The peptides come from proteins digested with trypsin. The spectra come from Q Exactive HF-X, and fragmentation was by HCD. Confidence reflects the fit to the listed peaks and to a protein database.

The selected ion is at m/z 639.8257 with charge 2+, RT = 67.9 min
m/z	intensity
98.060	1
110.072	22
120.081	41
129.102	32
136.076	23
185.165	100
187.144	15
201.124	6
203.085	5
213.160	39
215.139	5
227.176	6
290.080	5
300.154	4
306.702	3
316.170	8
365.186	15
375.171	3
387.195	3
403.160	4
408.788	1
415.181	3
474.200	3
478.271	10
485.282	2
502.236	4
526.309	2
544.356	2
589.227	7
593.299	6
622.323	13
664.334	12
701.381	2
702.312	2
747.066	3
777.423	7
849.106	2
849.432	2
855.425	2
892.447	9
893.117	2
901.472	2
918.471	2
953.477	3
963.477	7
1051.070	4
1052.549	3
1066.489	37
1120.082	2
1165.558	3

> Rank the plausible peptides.
LVCADIADISMK (99%)

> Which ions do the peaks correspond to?
129.102: y_1-H2O+
185.165: a_2+
201.124: int IS
203.085: int VC
213.160: b_2+
290.080: int CAD
300.154: int ADI
316.170: b_3+
365.186: y_3+
415.181: int DIAD
478.271: y_4+
502.236: b_5+
593.299: y_5+
664.334: y_6+
777.423: y_7+
892.447: y_8+
963.477: y_9+
1066.489: y_10+
1165.558: y_11+

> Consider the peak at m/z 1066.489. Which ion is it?
The peak at m/z 1066.489 is assigned to y_10+, which represents the last 10 residues (CADIADISMK), charge 1+.

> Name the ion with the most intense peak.
At m/z 185.165 the ion is a_2+, which denotes the first 2 residues (LV), charge 1+, minus CO.